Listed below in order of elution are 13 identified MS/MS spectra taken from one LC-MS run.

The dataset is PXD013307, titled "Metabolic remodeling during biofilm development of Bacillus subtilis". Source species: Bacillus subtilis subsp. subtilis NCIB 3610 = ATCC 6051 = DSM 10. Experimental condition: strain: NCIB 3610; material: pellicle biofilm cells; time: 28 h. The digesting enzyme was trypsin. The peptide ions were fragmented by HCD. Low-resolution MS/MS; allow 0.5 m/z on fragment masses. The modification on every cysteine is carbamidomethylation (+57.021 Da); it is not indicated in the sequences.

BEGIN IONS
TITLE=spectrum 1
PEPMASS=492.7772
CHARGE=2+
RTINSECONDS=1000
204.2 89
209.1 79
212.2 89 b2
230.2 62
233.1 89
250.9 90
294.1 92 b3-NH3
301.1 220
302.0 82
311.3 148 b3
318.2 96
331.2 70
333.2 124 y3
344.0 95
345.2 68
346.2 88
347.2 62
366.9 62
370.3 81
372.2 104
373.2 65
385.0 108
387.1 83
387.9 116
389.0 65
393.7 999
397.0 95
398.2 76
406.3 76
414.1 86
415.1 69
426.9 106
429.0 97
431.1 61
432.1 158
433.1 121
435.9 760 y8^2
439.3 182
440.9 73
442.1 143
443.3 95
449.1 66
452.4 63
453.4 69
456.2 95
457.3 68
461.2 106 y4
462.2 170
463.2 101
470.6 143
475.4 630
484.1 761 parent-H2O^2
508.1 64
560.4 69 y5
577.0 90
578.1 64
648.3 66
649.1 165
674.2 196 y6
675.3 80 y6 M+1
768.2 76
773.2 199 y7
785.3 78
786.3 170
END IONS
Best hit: NPVNVKGEK
Chance of being right: 99%
Precursor mass error: -0.1 ppm
Explained intensity: 29%
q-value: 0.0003

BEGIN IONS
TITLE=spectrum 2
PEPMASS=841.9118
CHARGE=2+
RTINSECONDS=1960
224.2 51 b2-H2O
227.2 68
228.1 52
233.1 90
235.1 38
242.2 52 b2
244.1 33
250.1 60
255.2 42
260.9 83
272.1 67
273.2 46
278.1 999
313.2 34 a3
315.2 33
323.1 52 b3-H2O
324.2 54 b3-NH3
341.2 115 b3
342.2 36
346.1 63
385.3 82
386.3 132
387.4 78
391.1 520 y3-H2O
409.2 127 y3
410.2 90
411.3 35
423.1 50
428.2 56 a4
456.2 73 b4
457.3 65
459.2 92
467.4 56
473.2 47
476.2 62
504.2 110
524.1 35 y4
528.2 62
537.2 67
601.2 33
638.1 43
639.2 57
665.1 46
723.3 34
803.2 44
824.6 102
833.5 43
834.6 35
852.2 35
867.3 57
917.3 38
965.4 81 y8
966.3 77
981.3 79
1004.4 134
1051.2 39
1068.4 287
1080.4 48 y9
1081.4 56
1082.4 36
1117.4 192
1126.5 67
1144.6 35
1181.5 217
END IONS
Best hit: KLVDFDNNVNDAYR
Chance of being right: 90%
Precursor mass error: +1.8 ppm
Explained intensity: 22%
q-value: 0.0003

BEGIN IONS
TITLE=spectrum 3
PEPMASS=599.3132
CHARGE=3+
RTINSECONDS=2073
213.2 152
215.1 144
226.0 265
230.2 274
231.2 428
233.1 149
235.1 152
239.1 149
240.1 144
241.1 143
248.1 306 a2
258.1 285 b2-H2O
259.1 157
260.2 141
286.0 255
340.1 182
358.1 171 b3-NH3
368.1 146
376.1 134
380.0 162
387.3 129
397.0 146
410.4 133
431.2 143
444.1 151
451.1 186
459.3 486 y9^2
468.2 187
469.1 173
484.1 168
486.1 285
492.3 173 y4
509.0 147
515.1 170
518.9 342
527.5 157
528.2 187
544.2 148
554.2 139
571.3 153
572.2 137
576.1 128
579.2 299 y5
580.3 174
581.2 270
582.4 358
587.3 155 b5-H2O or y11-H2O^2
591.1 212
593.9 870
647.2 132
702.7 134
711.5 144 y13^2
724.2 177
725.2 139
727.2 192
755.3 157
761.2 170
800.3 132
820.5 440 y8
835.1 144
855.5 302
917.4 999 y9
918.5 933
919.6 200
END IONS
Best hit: QFVETHHPGALSAFVR
Chance of being right: 99%
Precursor mass error: +0.7 ppm
Explained intensity: 23%
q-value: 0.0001

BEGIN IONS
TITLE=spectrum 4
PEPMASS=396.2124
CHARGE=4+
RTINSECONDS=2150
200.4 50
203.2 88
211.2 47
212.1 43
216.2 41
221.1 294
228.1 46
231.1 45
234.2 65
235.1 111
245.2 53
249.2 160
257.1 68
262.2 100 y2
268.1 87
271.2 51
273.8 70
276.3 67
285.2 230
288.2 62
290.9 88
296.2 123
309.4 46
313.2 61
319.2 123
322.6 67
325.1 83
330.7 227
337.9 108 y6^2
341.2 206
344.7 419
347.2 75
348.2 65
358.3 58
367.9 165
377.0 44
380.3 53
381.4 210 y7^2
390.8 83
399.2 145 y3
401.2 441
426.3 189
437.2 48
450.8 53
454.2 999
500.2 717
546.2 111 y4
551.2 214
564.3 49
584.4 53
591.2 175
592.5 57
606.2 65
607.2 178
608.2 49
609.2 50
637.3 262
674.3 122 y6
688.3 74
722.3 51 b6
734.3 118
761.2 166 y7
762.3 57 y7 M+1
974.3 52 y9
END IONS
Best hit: LFHPLNVSGAFHSR
Chance of being right: 90%
Precursor mass error: -0.4 ppm
Explained intensity: 13%
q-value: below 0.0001

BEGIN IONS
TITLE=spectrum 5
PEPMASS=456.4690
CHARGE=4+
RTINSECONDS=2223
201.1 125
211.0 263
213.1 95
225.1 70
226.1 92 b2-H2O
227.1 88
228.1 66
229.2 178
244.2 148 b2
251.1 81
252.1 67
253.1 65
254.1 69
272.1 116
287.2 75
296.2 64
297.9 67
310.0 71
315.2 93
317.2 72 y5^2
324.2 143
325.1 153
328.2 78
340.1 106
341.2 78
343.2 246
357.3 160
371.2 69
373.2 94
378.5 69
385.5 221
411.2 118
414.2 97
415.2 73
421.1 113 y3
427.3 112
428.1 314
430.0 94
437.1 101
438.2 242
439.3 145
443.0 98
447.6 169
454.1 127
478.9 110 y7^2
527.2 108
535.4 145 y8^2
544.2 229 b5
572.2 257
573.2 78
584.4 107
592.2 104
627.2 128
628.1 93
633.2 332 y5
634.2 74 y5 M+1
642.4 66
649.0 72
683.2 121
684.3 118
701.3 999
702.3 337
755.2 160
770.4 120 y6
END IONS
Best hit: DKGENPLIWHPDMDR
Chance of being right: 99%
Precursor mass error: +0.0 ppm
Explained intensity: 16%
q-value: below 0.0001

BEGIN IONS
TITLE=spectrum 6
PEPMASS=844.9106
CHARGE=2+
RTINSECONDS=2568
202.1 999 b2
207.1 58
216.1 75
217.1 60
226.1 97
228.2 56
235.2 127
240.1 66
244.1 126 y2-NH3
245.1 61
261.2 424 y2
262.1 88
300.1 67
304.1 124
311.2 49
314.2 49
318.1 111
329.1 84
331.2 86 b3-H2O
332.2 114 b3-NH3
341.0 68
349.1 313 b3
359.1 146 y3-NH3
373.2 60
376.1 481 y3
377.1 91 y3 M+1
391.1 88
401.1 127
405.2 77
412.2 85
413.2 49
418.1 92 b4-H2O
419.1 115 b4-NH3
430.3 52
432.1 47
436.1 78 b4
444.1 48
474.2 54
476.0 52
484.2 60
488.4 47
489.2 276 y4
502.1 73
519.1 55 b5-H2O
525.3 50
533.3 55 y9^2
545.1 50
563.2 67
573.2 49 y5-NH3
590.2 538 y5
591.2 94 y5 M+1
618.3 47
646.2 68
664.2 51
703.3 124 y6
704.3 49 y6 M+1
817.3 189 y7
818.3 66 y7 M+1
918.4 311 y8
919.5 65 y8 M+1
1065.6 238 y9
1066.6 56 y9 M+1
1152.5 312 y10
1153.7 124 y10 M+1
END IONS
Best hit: SNFSTSFTNITIDNK
Chance of being right: 99%
Precursor mass error: +0.8 ppm
Explained intensity: 69%
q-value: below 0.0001

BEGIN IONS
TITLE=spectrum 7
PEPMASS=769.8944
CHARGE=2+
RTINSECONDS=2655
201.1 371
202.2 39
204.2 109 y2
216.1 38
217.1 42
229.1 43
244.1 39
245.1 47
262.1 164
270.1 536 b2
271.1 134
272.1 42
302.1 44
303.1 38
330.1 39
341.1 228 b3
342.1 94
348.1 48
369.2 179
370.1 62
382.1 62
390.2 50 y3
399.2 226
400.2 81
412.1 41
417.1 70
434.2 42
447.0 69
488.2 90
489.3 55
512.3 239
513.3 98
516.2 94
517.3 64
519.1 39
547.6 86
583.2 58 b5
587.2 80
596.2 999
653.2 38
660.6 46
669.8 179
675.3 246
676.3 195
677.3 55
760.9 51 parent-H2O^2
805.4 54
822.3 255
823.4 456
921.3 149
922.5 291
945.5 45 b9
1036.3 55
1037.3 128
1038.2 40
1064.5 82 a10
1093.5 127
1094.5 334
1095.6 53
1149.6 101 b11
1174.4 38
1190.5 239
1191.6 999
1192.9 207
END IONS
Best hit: RLAIEMGSSFGWGK
Chance of being right: 90%
Precursor mass error: +2.0 ppm
Explained intensity: 13%
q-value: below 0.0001

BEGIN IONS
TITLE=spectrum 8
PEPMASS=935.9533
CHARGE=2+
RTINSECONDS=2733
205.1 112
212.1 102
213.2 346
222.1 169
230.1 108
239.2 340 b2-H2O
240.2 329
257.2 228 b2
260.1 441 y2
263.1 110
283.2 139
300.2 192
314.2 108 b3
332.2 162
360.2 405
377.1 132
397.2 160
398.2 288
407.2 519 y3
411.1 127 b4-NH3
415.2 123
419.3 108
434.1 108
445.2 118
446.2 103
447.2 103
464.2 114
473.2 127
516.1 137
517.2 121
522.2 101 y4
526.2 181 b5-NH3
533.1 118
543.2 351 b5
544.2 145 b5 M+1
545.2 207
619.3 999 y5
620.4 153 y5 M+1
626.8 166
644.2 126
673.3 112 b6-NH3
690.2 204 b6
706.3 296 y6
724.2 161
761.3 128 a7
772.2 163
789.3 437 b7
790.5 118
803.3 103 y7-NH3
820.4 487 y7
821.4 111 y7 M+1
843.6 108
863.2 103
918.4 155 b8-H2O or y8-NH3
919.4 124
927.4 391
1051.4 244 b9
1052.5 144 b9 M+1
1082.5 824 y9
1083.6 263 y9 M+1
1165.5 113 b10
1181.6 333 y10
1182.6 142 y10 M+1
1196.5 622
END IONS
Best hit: KQGNDFVFDNSPDFLK
Chance of being right: 99%
Precursor mass error: +1.2 ppm
Explained intensity: 55%
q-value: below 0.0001

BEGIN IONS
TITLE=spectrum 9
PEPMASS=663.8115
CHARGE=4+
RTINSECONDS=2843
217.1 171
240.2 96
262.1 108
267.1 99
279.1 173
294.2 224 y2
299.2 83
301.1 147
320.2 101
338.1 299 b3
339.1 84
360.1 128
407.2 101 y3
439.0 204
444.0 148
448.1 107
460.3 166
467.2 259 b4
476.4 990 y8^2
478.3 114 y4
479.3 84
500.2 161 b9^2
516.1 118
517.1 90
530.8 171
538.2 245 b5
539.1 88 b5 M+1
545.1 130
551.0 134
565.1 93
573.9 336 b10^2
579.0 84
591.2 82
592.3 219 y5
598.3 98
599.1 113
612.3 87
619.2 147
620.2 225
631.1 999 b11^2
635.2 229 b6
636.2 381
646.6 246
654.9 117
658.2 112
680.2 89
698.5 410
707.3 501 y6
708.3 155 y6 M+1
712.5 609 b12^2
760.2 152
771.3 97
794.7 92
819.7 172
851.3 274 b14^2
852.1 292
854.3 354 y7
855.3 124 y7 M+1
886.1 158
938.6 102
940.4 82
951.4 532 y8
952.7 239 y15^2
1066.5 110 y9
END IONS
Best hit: SLHEAPNHIM(+15.99)NYYDPFDNALFK
Chance of being right: 99%
Precursor mass error: +2.0 ppm
Explained intensity: 55%
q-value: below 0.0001

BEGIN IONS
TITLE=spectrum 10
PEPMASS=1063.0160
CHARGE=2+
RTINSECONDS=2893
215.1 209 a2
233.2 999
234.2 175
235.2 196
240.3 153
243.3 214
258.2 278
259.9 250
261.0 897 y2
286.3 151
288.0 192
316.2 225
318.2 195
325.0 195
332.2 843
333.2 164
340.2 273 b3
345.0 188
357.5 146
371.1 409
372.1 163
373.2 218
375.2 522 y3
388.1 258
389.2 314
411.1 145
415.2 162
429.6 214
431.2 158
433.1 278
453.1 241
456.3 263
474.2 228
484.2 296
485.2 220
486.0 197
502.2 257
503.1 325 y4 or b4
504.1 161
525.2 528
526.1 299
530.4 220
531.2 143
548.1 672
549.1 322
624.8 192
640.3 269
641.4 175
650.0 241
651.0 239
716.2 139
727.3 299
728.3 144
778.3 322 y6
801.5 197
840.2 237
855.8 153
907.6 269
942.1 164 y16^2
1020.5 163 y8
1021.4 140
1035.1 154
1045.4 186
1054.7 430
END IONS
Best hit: LEPYATDPAFIEQFQNNK
Chance of being right: 99%
Precursor mass error: +0.5 ppm
Explained intensity: 17%
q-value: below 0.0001

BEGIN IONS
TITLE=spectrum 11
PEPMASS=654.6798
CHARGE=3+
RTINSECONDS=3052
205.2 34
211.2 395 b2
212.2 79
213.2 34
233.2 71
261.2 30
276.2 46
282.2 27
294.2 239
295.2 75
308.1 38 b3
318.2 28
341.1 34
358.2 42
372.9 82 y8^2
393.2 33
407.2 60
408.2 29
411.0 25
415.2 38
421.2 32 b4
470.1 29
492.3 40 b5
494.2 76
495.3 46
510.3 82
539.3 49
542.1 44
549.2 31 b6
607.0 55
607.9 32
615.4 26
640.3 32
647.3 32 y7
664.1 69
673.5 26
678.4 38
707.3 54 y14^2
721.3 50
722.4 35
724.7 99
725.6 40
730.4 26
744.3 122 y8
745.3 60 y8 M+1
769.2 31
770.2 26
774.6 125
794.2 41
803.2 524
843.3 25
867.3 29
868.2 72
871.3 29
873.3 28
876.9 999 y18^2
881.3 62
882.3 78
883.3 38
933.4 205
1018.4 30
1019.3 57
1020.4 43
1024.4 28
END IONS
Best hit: (-17.03)-QVPIAGLSPDQEPSAASLAK
Chance of being right: 90%
Precursor mass error: +3.6 ppm
Explained intensity: 37%
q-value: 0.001

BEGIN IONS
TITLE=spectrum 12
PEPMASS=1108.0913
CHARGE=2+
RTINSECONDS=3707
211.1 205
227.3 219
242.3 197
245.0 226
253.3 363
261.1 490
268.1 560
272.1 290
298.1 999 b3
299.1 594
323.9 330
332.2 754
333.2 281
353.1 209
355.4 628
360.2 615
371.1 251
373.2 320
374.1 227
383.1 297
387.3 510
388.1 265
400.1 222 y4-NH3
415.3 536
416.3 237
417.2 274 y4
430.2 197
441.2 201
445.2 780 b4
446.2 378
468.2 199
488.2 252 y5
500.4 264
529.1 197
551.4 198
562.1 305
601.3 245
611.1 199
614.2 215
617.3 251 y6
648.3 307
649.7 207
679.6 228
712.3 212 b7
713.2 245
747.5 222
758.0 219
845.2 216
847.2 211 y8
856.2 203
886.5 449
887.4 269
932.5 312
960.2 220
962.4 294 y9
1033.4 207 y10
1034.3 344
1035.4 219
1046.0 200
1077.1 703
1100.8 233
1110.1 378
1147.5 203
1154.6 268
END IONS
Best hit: IAIM(+15.99)PGIFPIIADTEEAAQAK
Chance of being right: 90%
Precursor mass error: +3.4 ppm
Explained intensity: 18%
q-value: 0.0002

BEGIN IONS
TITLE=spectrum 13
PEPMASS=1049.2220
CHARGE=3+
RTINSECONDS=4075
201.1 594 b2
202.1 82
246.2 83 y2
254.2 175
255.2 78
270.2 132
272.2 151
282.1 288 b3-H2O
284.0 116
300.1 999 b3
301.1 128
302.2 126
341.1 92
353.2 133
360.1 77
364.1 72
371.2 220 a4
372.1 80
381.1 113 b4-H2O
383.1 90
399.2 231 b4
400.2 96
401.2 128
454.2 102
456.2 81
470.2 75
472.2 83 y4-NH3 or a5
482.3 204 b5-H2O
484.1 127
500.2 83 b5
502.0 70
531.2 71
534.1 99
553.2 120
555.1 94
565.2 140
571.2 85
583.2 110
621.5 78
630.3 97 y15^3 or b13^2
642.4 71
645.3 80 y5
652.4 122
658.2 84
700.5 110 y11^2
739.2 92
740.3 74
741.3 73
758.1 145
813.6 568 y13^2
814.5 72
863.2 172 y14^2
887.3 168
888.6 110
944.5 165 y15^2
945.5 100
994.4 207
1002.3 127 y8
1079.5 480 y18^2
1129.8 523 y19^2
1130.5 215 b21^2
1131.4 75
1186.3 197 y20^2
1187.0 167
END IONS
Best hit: EAVVTTSSLTGIVYVPEHFIDEIRNEVK
Chance of being right: 99%
Precursor mass error: +3.1 ppm
Explained intensity: 55%
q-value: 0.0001